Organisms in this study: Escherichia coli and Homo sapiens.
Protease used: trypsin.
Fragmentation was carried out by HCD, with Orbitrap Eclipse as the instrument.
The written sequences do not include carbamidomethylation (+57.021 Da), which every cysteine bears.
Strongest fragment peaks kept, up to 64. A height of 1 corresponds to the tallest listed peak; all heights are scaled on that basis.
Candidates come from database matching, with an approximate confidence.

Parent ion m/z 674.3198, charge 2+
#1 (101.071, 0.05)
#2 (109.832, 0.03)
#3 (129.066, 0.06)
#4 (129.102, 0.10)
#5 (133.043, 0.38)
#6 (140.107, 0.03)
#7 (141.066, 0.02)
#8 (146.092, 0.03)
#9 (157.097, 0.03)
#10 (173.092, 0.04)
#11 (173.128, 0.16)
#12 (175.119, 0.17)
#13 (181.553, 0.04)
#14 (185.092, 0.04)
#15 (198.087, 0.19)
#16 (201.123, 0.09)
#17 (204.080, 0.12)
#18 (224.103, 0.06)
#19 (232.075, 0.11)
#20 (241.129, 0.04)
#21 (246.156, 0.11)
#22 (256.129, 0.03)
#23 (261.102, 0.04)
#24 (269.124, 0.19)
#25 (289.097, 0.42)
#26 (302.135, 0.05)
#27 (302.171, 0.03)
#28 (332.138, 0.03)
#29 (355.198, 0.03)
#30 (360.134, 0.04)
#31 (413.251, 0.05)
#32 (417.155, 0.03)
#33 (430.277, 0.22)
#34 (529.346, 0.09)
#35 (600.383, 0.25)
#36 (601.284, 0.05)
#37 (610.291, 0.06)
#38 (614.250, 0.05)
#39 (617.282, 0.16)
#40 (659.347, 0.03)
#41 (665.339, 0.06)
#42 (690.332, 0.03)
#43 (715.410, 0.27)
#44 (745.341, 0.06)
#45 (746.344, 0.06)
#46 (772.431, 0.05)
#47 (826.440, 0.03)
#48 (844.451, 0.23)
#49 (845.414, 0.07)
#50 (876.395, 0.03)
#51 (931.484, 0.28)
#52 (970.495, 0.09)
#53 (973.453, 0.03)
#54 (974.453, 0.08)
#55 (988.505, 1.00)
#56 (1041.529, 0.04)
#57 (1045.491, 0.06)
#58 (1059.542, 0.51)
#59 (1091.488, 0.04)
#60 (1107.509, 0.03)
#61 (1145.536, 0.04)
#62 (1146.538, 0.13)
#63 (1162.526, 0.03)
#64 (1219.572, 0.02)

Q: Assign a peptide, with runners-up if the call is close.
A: GACAGSEDAVK[Propionyl]AR
Posterior probability: 90%

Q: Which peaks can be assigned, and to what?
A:
101.071 a2
129.066 b2
133.043 immonium C(cam)
175.119 y1
204.080 int. AC-CO
232.075 int. AC
246.156 y2
261.102 a3
289.097 b3
332.138 a4
360.134 b4
413.251 y3-NH3
417.155 b5
430.277 y3
529.346 y4
600.383 y5
601.284 y11-H2O^2+
610.291 y11^2+
715.410 y6
826.440 y7-H2O
844.451 y7
931.484 y8
970.495 y9-H2O
988.505 y9
1041.529 y10-H2O
1059.542 y10
1219.572 y11